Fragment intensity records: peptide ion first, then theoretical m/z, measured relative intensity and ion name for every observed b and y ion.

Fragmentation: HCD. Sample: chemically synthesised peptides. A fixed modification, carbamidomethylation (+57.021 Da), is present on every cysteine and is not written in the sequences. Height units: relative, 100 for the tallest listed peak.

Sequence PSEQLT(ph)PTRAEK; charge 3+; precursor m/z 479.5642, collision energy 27
pico 147.1128 intens. 11 y1+
pico 185.0921 intens. 8 b2+
pico 314.1347 intens. 2 b3+
pico 347.1925 intens. 2 y3+
pico 351.2007 intens. 36 y6++
pico 442.1932 intens. 12 b4+
pico 498.2497 intens. 3 y8++
pico 503.2936 intens. 5 y4+
pico 545.7501 intens. 2 b9++
pico 555.2773 intens. 5 b5+
pico 581.2686 intens. 2 b10++
pico 604.3413 intens. 3 y5+
pico 626.8003 intens. 6 y10++
pico 645.7899 intens. 3 b11++
pico 670.3163 intens. 24 y11++
pico 701.3940 intens. 100 y6+

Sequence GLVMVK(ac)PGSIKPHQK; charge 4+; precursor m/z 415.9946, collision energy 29
pico 147.1128 intens. 13 y1+
pico 171.1128 intens. 30 b2+
pico 270.1812 intens. 46 b3+
pico 275.1714 intens. 8 y2+
pico 319.1927 intens. 1 y5++
pico 331.1943 intens. 11 y9+++
pico 387.8961 intens. 3 y10+++
pico 401.2217 intens. 26 b4+
pico 412.2303 intens. 8 y3+
pico 419.2507 intens. 4 y7++
pico 420.9189 intens. 5 y11+++
pico 447.7614 intens. 19 y8++
pico 464.5991 intens. 6 y12+++
pico 496.2878 intens. 100 y9++
pico 500.2901 intens. 15 b5+
pico 509.2831 intens. 39 y4+
pico 581.3406 intens. 37 y10++
pico 630.8748 intens. 10 y11++
pico 637.3780 intens. 8 y5+
pico 696.3950 intens. 3 y12++
pico 750.4621 intens. 2 y6+
pico 837.4941 intens. 5 y7+
pico 894.5156 intens. 11 y8+
pico 991.5684 intens. 41 y9+

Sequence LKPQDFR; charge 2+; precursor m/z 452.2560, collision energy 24
pico 242.1863 intens. 18 b2+
pico 322.1874 intens. 14 y2+
pico 331.6665 intens. 28 y5++
pico 395.7140 intens. 6 y6++
pico 565.2729 intens. 1 y4+
pico 582.3246 intens. 4 b5+
pico 662.3256 intens. 100 y5+

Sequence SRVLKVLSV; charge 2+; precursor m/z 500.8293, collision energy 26
pico 118.0863 intens. 7 y1+
pico 205.1183 intens. 96 y2+
pico 244.1404 intens. 6 b2+
pico 292.6976 intens. 2 b5++
pico 318.2024 intens. 27 y3+
pico 342.2318 intens. 17 b6++
pico 343.2088 intens. 4 b3+
pico 398.7738 intens. 100 b7++
pico 417.2708 intens. 4 y4+
pico 442.2898 intens. 49 b8++
pico 456.2929 intens. 35 b4+
pico 545.3657 intens. 5 y5+
pico 584.3879 intens. 44 b5+
pico 658.4498 intens. 3 y6+
pico 683.4563 intens. 54 b6+
pico 757.5182 intens. 3 y7+
pico 796.5403 intens. 55 b7+
pico 883.5724 intens. 2 b8+